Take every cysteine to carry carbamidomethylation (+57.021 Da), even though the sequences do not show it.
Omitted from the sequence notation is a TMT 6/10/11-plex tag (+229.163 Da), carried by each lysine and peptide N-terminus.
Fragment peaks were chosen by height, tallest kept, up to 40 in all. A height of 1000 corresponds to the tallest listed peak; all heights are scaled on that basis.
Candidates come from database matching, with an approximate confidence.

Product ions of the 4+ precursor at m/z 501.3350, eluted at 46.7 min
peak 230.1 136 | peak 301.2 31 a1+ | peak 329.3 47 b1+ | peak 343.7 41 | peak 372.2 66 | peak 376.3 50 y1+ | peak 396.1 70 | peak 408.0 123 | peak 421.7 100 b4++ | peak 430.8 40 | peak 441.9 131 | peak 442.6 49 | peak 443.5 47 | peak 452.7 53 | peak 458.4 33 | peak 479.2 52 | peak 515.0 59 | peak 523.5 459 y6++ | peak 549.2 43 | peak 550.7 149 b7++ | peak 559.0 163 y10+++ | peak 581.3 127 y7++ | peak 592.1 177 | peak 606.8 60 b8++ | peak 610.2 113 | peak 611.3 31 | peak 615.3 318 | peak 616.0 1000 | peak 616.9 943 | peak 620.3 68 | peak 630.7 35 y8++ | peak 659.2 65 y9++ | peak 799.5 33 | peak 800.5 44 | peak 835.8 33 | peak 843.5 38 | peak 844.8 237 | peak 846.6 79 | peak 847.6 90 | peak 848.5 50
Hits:
- VKGVDAAIGKK [secure, 99%]
Calculated monoisotopic mass: 2001.3122 Da | Matched intensity: 23% | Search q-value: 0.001 | Neutral mass: 2001.311 Da

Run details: This sample is of Pelagomonas calceolata origin. The sample: strain: CCMP1756; material: cells; medium: Aquil synthetic seawater; mixed conditions: iron replete, deplete and resupply at high and low light, day and night, plus pooled reference; fraction: 10. Peptides were generated by digestion with trypsin. Instrument: LTQ Orbitrap Velos, CID. Low-resolution MS/MS; allow 0.5 m/z on fragment masses.